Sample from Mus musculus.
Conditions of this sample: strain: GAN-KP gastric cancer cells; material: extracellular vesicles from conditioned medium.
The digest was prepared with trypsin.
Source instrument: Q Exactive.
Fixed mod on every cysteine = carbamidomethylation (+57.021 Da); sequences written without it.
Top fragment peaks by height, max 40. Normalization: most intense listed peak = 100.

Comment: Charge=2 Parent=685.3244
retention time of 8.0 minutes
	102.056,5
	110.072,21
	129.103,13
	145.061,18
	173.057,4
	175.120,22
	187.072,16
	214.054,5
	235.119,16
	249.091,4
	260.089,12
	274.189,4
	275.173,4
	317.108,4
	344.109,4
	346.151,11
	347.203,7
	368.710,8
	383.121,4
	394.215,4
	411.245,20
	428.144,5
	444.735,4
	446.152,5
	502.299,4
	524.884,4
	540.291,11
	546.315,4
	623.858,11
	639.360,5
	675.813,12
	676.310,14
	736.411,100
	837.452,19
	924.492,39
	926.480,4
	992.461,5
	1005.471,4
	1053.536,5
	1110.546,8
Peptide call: SGDGESTPVEHVR
How sure: confident
Competing matches: -
Molecular formula: C55H88N18O23 | Precursor mass error: +5.3 ppm | Matched intensity: 69% | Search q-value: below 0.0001 | Precursor neutral mass: 1368.634 Da
Annotated peaks: 102.056: E immonium | 110.072: H immonium | 145.061: b_2 | 173.057: internal GD | 175.120: y_1 | 187.072: internal GE | 260.089: b_3 | 274.189: y_2 | 317.108: b_4 | 368.710: y_6^2+ | 411.245: y_3 | 428.144: b_5-18 | 446.152: b_5 | 540.291: y_4 | 639.360: y_5 | 736.411: y_6 | 837.452: y_7 | 924.492: y_8 | 1053.536: y_9